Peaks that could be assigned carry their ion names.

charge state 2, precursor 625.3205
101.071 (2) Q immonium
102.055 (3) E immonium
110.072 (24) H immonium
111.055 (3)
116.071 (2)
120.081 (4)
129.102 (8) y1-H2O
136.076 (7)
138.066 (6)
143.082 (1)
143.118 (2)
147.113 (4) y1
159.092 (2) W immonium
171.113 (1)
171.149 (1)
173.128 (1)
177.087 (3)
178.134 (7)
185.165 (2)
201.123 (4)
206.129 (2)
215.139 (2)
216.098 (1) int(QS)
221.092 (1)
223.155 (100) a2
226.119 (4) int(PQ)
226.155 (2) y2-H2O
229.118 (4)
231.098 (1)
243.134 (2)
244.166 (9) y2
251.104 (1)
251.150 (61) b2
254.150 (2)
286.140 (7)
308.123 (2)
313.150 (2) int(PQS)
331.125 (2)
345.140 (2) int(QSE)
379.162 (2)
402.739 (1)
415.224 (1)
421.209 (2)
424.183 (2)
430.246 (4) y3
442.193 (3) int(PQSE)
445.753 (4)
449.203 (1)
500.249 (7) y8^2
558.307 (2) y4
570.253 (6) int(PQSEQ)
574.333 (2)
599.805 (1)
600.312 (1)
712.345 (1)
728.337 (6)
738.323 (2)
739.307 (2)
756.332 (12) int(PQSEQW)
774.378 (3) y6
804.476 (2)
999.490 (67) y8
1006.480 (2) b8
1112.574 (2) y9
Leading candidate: HIPQSEQWPK (almost certain)
Elemental formula: C57H84N16O16
Theoretical neutral mass: 1248.6251 Da
Mass error: +1.1 ppm
Explained intensity: 76%
Cleavages seen: 7 of 9
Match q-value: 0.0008
Order not fixed by the main ion series: P3-Q4, S5-E6

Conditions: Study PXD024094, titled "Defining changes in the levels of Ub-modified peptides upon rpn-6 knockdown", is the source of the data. The sample material stems from Caenorhabditis elegans. The sample: material: whole worms; genotype: wild type; time: day 5 of adulthood; extract: diGly (K-ε-GG) peptide enrichment; treatment: vector RNAi (control). The peptides result from digestion with trypsin. Note that the data were acquired on Q Exactive HF with HCD fragmentation.